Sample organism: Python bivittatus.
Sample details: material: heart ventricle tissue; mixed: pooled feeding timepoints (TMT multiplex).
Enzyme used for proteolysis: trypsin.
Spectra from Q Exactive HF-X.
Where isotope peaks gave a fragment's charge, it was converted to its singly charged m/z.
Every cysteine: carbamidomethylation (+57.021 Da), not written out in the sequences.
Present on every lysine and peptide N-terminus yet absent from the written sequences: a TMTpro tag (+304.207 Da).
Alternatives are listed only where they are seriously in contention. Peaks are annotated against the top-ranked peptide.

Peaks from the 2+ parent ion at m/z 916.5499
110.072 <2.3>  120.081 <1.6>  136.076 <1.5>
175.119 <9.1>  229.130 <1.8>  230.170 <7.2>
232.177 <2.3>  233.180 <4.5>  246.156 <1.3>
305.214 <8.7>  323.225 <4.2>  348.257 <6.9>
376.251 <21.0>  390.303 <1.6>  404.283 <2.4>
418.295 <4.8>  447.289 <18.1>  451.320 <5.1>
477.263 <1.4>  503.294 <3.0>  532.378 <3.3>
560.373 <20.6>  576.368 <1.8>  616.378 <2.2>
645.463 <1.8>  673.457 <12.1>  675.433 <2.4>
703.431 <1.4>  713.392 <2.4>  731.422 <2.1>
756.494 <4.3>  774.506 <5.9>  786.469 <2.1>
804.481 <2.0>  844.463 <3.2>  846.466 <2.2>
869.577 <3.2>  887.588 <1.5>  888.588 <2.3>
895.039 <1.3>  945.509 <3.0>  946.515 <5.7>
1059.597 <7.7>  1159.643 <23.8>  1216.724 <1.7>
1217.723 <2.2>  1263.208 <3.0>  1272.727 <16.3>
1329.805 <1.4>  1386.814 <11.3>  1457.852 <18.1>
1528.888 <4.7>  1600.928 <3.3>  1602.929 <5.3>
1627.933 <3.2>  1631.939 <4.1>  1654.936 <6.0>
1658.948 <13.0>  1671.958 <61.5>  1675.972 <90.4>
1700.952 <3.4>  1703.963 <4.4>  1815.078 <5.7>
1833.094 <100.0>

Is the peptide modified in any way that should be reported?
Negative.

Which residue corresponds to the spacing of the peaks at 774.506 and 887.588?
That is a gap of 113.082, so it matches leucine or isoleucine (L/I) (residue mass 113.084).

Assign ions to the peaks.
175.12 y1 | 246.16 y2 | 503.29 y5 | 616.38 y6 | 844.46 y8 | 945.51 y9 | 1159.64 y11 | 1272.73 y12 | 376.25 b1 | 447.29 b2 | 560.37 b3 | 673.46 b4 | 774.51 b5 | 887.59 b6 | 1216.72 b9 | 1329.81 b10 | 229.13 y2-NH3 | 713.39 y7-NH3 | 756.49 b5-H2O | 869.58 b6-H2O | 348.26 a1 | 532.38 a3 | 645.46 a4 | 305.21 whole tag | 1217.72 b9 M+1

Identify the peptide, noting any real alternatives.
AALITITNNIGSIAR [99%]

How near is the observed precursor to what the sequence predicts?
The expected m/z is 916.5499, making the error 0.0 ppm.

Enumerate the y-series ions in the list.
y1, y2, y5, y6, y8, y9, y11 and y12.

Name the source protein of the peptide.
pantothenate kinase (PANK2, A0A9F5IQJ9), residues 314 to 328.